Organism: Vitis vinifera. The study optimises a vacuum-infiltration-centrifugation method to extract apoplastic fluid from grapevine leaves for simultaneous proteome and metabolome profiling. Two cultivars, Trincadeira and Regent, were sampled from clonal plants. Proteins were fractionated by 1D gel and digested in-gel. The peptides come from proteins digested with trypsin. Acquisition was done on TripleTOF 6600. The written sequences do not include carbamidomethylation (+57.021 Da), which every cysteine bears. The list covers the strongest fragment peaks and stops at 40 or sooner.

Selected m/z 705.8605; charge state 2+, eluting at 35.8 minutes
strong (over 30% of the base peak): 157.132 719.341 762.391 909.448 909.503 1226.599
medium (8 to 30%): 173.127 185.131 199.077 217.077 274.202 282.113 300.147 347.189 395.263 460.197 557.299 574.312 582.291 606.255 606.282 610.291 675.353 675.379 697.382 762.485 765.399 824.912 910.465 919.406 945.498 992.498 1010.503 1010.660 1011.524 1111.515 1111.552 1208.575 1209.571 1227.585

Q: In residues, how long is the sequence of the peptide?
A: Length: 13 residues.

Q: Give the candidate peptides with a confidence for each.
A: AIDTTFSTNLAEK
How sure: firm

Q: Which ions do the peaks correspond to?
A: a2 = 157.132 | y11 = 1226.599 | y7 = 762.391 | y8 = 909.448 | internal DT = 217.077 | y3 = 347.189 | y5-NH3 = 557.299 | y9 = 1010.503 | y11-NH3 = 1209.571 | y11+i = 1227.585 | b2 = 185.131 | b3 = 300.147 | y5 = 574.312 | y6 = 675.379 | y8+i = 910.465 | y9-H2O = 992.498 | y10 = 1111.552 | y11-H2O = 1208.575

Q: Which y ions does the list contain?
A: y3, y5, y6, y7, y8, y9, y10 and y11.

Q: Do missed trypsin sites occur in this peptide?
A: None were missed.